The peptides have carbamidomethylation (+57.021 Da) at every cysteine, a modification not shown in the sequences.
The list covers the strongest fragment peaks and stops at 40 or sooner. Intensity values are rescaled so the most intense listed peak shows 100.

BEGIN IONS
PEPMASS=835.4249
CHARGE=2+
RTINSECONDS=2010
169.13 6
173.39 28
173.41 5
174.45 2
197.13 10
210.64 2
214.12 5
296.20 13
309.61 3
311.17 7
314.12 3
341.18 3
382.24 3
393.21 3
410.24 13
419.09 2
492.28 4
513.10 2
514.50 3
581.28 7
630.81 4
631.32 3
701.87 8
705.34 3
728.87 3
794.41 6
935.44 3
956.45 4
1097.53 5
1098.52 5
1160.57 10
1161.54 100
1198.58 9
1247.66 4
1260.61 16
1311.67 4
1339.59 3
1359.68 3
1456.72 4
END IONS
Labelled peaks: 935.44 = y8, 1161.54 = y10, 581.28 = y10^2+, 1260.61 = y11, 630.81 = y11^2+, 1359.68 = y12, 1456.72 = y13, 728.87 = y13^2+, 214.12 = b2, 311.17 = b3, 410.24 = b4, 393.21 = b4-NH3, 492.28 = b5-NH3, 382.24 = a4, 169.13 = internal-PV-CO, 197.13 = internal-PV, 296.20 = internal-PVV
Matches: {"VNPVVPEAMCQ[Deamidated]VVAR": 0.80}

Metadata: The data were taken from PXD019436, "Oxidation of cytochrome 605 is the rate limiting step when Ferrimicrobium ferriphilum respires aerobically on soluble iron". The sample was sourced from Ferrimicrobium acidiphilum DSM 19497. Sample conditions: run type: fraction series; strain: DSM 19497; material: cells; fraction: basic reverse phase fraction 09. Proteins were digested with trypsin. Precursors were fragmented using HCD; instrument: Orbitrap Fusion.